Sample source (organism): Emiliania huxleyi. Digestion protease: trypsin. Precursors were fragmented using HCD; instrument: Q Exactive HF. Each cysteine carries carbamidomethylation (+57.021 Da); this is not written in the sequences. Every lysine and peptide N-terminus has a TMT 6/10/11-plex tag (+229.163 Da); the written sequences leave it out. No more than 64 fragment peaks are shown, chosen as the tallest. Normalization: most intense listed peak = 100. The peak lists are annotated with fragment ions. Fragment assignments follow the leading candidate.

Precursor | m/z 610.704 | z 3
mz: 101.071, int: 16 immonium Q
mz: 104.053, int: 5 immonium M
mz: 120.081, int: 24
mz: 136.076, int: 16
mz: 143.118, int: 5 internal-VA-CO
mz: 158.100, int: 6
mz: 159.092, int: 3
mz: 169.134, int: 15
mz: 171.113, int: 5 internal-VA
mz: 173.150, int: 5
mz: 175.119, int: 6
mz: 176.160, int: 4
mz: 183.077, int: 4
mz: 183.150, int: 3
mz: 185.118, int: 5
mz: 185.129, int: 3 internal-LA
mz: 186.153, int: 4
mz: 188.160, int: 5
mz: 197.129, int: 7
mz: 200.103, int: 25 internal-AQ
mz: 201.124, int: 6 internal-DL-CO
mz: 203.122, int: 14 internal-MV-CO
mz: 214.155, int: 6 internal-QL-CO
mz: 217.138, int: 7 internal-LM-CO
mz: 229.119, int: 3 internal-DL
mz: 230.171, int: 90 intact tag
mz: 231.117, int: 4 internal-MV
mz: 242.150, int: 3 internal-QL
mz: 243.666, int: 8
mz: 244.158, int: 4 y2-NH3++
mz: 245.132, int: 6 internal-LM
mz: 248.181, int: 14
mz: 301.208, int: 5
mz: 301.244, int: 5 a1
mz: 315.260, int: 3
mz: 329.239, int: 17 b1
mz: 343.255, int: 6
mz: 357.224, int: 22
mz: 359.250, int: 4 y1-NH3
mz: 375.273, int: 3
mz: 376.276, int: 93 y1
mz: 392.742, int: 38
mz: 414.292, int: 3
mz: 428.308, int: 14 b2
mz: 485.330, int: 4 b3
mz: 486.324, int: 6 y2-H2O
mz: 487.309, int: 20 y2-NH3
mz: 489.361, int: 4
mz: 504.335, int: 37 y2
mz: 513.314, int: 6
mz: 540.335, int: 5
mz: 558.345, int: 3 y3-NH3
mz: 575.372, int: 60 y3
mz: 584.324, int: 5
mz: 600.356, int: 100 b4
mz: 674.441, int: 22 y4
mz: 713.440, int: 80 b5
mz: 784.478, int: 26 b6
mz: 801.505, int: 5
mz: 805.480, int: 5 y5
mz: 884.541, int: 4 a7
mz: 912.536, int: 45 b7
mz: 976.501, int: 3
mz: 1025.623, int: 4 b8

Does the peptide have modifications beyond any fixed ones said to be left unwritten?
No, nothing to report.

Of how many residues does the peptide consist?
The peptide has 13 residues.

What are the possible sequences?
1. VVGDLAQLMVAQK, probability 99%

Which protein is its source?
pyruvate carboxylase (EHUX00137_LOCUS17370, A0A7S3SBE0), residues 1002 to 1014 (other genes whose proteins hold it: 3).

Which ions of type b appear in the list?
b1, b2, b3, b4, b5, b6, b7 and b8.

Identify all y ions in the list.
y1, y2, y3, y4 and y5.